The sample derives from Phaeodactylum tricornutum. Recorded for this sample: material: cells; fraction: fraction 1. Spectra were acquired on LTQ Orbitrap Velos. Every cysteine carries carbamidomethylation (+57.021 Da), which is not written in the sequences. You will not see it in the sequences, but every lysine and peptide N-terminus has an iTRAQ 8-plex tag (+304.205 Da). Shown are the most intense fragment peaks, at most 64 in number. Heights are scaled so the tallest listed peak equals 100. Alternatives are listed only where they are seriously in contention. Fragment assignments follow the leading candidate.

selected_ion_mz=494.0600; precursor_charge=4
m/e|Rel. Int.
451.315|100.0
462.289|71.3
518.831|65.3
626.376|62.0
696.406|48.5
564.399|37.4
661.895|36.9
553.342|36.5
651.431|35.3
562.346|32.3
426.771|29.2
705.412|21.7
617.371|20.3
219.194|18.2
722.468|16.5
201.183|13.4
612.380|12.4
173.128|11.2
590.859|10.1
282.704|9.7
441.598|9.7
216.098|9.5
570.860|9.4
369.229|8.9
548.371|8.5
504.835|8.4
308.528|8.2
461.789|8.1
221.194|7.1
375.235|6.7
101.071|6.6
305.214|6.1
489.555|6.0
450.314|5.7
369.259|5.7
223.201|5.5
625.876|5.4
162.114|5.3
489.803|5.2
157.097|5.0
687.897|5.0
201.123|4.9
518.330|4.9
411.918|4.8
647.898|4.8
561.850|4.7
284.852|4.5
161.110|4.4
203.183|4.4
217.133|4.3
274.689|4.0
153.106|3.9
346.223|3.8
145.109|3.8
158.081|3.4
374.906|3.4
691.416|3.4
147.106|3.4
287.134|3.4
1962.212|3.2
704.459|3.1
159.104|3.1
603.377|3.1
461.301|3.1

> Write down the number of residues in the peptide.
Residues: 10.

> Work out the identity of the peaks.
imm. Q at 101.071, internal LS-CO at 173.128, internal LS at 201.123, internal SQ at 216.098, y2^2 at 282.704, internal SQA at 287.134, tag ion at 305.214, b1^2 at 369.259, b2^2 at 426.771, y1 at 451.315, b3^2 at 462.289, precursor-H2O^4 at 489.555, precursor-NH3^4 at 489.803, b4^2 at 518.831, b5-H2O^2 at 553.342, b5^2 at 562.346, y2 at 564.399, b6-H2O^2 at 617.371, b6^2 at 626.376, y3 at 651.431, b7^2 at 661.895, b8-H2O^2 at 696.406, y4-H2O at 704.459, b8^2 at 705.412, y4 at 722.468

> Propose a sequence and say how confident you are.
KDALSQASLK - confident, 99%

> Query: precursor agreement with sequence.
By calculation the m/z is 494.0594, which means an error of +1.2 ppm.

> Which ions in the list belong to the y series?
y1, y2, y3 and y4.